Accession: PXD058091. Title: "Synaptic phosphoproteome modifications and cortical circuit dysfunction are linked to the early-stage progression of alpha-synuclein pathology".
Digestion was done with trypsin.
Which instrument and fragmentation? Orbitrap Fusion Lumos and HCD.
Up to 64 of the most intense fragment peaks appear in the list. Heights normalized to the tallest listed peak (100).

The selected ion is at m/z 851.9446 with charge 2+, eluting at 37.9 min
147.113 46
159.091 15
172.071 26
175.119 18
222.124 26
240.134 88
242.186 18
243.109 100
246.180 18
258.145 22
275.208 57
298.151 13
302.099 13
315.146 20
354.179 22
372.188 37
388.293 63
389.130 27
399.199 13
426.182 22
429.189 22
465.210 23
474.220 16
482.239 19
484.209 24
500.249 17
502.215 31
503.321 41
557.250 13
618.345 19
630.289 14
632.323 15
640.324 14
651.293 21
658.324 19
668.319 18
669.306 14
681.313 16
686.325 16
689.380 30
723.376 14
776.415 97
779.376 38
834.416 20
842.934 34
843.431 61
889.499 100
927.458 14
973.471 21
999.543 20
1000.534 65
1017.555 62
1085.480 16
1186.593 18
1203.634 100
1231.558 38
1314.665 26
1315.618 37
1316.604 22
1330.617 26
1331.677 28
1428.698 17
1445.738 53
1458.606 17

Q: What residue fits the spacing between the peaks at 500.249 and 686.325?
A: The spacing comes out at 186.076. That corresponds to tryptophan (W), residue mass 186.079.

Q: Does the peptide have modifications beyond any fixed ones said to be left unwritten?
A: No, none.

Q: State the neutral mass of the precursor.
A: 1701.875 Da, i.e. (m/z − 1.00728) × 2.

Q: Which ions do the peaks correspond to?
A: 147.113 y1, 275.208 y2, 388.293 y3, 503.321 y4, 618.345 y5, 689.380 y6, 776.415 y7, 889.499 y8, 1017.555 y9, 1203.634 y10, 1331.677 y11, 1445.738 y12, 723.376 y12^2, 258.145 b2, 372.188 b3, 500.249 b4, 686.325 b5, 927.458 b7, 999.543 y9-H2O, 1000.534 y9-NH3, 1314.665 y11-NH3, 240.134 b2-H2O, 354.179 b3-H2O, 482.239 b4-H2O, 668.319 b5-H2O, 669.306 b5-NH3, 842.934 precursor-H2O^2, 843.431 precursor-NH3^2, 242.186 int LK, 302.099 int ADD, 315.146 int QW, 389.130 int SADD, 429.189 int NQW, 557.250 int NQWQ, 159.091 imm W

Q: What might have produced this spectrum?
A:
* EKNQWQLSADDLKK (confidence 99%)
Probable co-eluting peptide: GNAMVEEGHFAAEDVK, 2+, precursor 852.39. Ions: 172.071 b2, 243.109 b3, 246.180 y2, 632.323 y6, 973.471 y9, 1231.558 y11